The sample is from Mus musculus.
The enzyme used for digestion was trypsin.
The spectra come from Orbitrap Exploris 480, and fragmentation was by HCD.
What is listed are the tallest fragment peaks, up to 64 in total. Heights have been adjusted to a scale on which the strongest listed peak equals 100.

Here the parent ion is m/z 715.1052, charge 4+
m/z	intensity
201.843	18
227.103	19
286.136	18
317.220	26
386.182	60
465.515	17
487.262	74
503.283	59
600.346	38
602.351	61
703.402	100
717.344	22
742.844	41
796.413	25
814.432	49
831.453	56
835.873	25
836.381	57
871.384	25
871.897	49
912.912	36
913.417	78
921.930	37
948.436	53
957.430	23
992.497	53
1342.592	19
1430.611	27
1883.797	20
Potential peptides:
- TFHVETPEEREEWATAIQTVADGLK, probability 90%
Formula: C126H193N33O43
Calculated monoisotopic mass: 2856.3930 Da
Mass error: -0.5 ppm
Matched intensity: 63%
Cleavages seen: 11 of 24
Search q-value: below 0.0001
Source protein: RAC-alpha serine/threonine-protein kinase (Akt1, P31750)
Organism: Mus musculus
Neutral mass: 2856.392 Da
Stretches of unproven order: T1-H3, V4-E12, A21-D22, G23-K25
Peak annotations:
y3: 317.220
y5: 503.283
y6: 602.351
y7: 703.402
y8: 831.453
b3: 386.182
b12++: 742.844
b13++: 835.873
b14++: 871.384
b15++: 921.930
b16++: 957.430
y8-NH3: 814.432
b15-H2O++: 912.912
b15-NH3++: 913.417
b16-H2O++: 948.436
int(PE): 227.103